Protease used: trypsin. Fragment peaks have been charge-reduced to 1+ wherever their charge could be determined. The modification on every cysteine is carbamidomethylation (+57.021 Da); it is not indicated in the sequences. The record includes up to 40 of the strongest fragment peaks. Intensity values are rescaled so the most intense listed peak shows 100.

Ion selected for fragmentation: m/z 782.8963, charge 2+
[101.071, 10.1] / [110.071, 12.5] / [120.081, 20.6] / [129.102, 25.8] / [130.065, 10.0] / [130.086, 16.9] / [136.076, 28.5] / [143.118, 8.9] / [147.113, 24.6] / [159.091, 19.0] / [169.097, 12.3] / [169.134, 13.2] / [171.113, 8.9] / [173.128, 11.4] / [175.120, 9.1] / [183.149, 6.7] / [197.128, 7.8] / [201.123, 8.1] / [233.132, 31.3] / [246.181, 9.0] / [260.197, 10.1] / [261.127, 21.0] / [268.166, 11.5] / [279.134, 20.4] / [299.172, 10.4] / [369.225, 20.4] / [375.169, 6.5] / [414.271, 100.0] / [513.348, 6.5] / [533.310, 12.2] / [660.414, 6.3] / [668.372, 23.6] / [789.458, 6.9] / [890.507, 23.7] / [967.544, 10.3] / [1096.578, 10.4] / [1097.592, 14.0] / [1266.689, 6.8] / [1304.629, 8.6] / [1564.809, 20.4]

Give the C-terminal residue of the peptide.
Lysine, K.

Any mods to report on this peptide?
Yes, list oxidation on M1.

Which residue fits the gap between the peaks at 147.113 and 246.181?
Peak-to-peak difference 99.068; matches valine (V), residue mass 99.068.

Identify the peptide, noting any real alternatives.
M[+15.9949]LNNWTEFVPAVK (prob. 99%)

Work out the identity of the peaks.
147.113 (y1); 246.181 (y2); 414.271 (y4); 660.414 (y6); 789.458 (y7); 890.507 (y8); 261.127 (b2); 375.169 (b3); 129.102 (y1-H2O); 130.086 (y1-NH3); 197.128 (b2-CH4SO); 233.132 (a2); 143.118 (AV-CO internal); 169.097 (PA internal); 171.113 (AV internal); 268.166 (VPA internal); 120.081 (imm F); 159.091 (imm W)

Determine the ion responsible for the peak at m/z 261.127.
The ion at m/z 261.127 is b2, corresponding to the first 2 residues (ML), charge 1+.